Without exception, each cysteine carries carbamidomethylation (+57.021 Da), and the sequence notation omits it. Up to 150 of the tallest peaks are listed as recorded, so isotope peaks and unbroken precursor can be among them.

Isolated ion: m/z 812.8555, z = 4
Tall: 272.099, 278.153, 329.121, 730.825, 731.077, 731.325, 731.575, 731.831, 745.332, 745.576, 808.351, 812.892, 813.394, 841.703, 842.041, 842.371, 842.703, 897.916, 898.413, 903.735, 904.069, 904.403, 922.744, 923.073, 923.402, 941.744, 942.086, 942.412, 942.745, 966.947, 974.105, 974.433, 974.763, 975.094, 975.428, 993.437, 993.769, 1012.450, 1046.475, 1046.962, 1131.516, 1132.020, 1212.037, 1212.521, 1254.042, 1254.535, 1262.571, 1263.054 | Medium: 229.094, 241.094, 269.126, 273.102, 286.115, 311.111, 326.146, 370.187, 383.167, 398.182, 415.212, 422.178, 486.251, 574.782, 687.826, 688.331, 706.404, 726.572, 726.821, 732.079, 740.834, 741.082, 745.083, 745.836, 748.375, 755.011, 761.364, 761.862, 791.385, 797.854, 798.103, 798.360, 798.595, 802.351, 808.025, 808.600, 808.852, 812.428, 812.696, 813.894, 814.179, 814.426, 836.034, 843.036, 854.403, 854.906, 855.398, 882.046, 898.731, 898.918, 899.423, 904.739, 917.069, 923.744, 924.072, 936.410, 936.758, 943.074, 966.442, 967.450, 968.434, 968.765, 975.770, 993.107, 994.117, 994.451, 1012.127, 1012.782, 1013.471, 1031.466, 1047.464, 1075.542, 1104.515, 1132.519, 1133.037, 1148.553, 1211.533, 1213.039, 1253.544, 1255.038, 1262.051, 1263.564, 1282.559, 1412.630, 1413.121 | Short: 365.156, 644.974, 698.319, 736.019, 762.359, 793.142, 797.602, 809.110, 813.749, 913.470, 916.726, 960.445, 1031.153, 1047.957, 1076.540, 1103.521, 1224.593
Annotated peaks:
278.153: y2 +MK
415.212: y3 +H
486.251: y4 +A
748.375: y6 +YV
1148.553: y9 +RDE
574.782: y9²⁺
687.826: y11²⁺ +PE
761.364: y12²⁺ +F
854.403: y13²⁺ +W
897.916: y14²⁺ +S
966.442: y15²⁺ +H
1046.475: y16²⁺ +C
1131.516: y18²⁺ +GL
1211.533: y19²⁺ +C
808.025: y19³⁺
1262.051: y20²⁺ +T
841.703: y20³⁺
903.735: y21³⁺ +W
922.744: y22³⁺ +G
941.744: y23³⁺ +G
974.105: y24³⁺ +P
993.107: y25³⁺ +G
1012.127: y26³⁺ +G
272.099: b4
329.121: b5 +G
398.182: y3-NH3
1253.544: y20-NH3²⁺
311.111: b5-H2O
808.351: precursor-H2O⁴⁺
808.600: precursor-NH3⁴⁺
229.094: int GGGG
269.126: int GGGP
273.102: b4 13C
688.331: y11²⁺ 13C
761.862: y12²⁺ 13C
762.359: y12²⁺ 13C2
808.852: precursor-NH3⁴⁺ 13C
809.110: precursor-NH3⁴⁺ 13C2
842.041: y20³⁺ 13C
842.371: y20³⁺ 13C2
842.703: y20³⁺ 13C3
854.906: y13²⁺ 13C
898.413: y14²⁺ 13C
898.918: y14²⁺ 13C2
899.423: y14²⁺ 13C3
904.069: y21³⁺ 13C
904.403: y21³⁺ 13C2
904.739: y21³⁺ 13C3
923.073: y22³⁺ 13C
923.402: y22³⁺ 13C2
923.744: y22³⁺ 13C3
942.086: y23³⁺ 13C
942.412: y23³⁺ 13C2
942.745: y23³⁺ 13C3
966.947: y15²⁺ 13C
967.450: y15²⁺ 13C2
974.433: y24³⁺ 13C
974.763: y24³⁺ 13C2
975.094: y24³⁺ 13C3
993.437: y25³⁺ 13C
993.769: y25³⁺ 13C2
1132.020: y18²⁺ 13C
1132.519: y18²⁺ 13C2
1212.037: y19²⁺ 13C
1254.042: y20-NH3²⁺ 13C
1254.535: y20-NH3²⁺ 13C2
1255.038: y20-NH3²⁺ 13C3
Proposed peptide: [Carbamyl]-GGGGGPGGWTCGLCHSWFPERDEYVAHMK (99%)
Formula: C141H198N42O42S3
Error: +3.6 ppm
Explained intensity: 58%
Bond coverage: 20 of 28
Protein: Zinc finger protein 687 (ZNF687, Q8N1G0)
Protein's organism: Homo sapiens
Measured neutral mass: 3247.393 Da
Order taken from the database: G1-G3, G12-L13, P19-E20, R21-E23, Y24-V25, M28-K29

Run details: The origin of the sample is Homo sapiens. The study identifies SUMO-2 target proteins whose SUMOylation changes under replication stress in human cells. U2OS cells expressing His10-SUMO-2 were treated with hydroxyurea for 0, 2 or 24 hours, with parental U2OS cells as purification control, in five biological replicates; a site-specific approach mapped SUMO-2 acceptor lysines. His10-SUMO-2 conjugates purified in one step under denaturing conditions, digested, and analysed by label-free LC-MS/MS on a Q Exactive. Protein digestion was performed with trypsin. Dissociation method: HCD.